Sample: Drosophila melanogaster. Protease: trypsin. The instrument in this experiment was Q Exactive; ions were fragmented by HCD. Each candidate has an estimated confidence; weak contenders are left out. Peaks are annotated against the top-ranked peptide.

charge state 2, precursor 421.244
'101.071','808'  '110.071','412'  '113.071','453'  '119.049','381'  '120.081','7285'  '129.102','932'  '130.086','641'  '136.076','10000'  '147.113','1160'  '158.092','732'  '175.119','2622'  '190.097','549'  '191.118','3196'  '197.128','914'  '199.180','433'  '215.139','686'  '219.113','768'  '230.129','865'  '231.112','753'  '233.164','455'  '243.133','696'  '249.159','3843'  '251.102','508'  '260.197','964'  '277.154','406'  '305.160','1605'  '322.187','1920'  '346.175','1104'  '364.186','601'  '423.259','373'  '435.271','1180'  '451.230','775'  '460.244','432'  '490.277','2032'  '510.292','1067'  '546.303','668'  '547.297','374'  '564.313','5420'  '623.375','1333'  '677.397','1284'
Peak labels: y1 (147.113) | y2 (260.197) | y3 (423.259) | y4 (510.292) | y5 (623.375) | b2 (219.113) | y1-H2O (129.102) | y1-NH3 (130.086) | a2 (191.118) | YI-CO internal (249.159) | SY internal (251.102) | YI internal (277.154) | LSY-H2O internal (346.175) | LSY internal (364.186) | Imm-F (120.081) | Imm-Y (136.076)
Plausible peptides:
1) AFLSYIK: 0.98
Chemical formula: C42H64N8O10
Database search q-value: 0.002
Protein: ATP-dependent RNA helicase (cg5800, Q9VX34)
Residues: 492-498
Observed mass: 840.473 Da
Residues whose order the peaks leave open: A1-F2